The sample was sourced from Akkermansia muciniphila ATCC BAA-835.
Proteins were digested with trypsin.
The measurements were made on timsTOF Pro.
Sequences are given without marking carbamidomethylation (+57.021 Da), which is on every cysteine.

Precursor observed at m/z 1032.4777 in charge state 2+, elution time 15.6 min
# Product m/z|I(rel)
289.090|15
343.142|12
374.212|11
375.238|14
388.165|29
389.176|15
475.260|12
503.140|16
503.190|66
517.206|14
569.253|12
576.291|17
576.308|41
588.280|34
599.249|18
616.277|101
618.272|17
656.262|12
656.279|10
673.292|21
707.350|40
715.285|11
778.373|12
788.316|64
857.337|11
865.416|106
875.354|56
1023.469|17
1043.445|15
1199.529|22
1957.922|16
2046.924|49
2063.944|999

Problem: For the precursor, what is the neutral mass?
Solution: Neutral mass = 2 × (m/z − 1.00728) = 2062.941 Da.

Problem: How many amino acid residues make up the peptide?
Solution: It contains 20 residues.

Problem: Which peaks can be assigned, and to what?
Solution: y3 +AQR (374.212), y4 +T (475.260), y5 +T (576.308), y6 +M (707.350), y7 +A (778.373), y8 +S (865.416), b3 +CQV (388.165), b4 +D (503.190), b5 +L (616.277), b6 +G (673.292), b7 +D (788.316), b8 +S (875.354), b10 +PA (1043.445), b12 +GV (1199.529), b5-17 (599.249), b6-17 (656.279), b8-18 (857.337), a5 (588.280), parent-18^2 (1023.469), parent (2063.944)

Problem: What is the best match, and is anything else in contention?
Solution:
1. CQVDLGDSPAGVSAMTTAQR	confident

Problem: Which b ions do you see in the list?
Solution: b3, b4, b5, b6, b7, b8, b10 and b12.

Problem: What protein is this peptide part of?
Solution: Glycoside hydrolase family 95 (Amuc_0186, B2UM81), residues 306 to 325.

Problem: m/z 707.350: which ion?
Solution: m/z 707.350, ion y6, the last 6 residues (MTTAQR), charge 1+.

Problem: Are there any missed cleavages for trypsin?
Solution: No, none.